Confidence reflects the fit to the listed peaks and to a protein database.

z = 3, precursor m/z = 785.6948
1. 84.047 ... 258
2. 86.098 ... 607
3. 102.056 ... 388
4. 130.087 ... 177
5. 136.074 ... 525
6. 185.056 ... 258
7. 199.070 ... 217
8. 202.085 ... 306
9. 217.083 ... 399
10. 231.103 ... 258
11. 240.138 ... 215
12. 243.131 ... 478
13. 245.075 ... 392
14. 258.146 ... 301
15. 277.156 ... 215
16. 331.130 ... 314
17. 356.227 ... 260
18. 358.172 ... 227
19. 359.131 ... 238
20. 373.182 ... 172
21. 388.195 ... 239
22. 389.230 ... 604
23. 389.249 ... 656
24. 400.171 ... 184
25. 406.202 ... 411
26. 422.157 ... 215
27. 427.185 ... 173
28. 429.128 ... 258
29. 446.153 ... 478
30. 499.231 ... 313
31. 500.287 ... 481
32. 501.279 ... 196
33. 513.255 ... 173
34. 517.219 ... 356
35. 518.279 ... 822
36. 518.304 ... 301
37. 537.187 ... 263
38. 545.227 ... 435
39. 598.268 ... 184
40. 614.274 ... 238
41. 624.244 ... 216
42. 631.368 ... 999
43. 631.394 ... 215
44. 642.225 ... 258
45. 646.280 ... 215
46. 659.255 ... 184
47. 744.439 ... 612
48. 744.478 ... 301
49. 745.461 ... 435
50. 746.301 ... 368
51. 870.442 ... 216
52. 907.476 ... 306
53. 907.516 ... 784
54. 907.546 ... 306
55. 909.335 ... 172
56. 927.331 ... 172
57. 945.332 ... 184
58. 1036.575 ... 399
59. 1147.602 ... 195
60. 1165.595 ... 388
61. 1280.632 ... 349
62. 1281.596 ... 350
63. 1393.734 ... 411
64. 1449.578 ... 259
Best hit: SNEDVNSSELDEEYLIELEK (near certain)
Modifications: none; Chemical formula: C99H155N23O43; Calculated monoisotopic mass: 2354.0649 Da; Intensity explained: 54%; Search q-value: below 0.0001; Taxon: Homo sapiens; Precursor neutral mass: 2354.063 Da; Stretches of unproven order: S1-N2, S8-E9, E17-K20
Peak identities: 86.098 -> immonium L/I, 102.056 -> immonium E, 130.087 -> y1-NH3+, 136.074 -> immonium Y, 185.056 -> b2-NH3+, 202.085 -> b2+, 217.083 -> int. SE, 258.146 -> y2-H2O+, 277.156 -> int. YL, 331.130 -> b3+, 406.202 -> int. EYL, 422.157 -> int. EEY, 429.128 -> b4-NH3+, 446.153 -> b4+, 518.279 -> y4+, 537.187 -> int. DEEY, 545.227 -> b5+, 631.368 -> y5+, 642.225 -> b6-NH3+, 659.255 -> b6+, 744.439 -> y6+, 746.301 -> b7+, 907.516 -> y7+, 945.332 -> b9-NH3+, 1036.575 -> y8+, 1147.602 -> y9-H2O+, 1165.595 -> y9+, 1280.632 -> y10+, 1393.734 -> y11+

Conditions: Species sampled: Homo sapiens. Conditions of this sample: material: induced pluripotent stem cells; strain: 32R1-P32. The sample was digested using trypsin. What were the spectra measured on? TripleTOF 5600.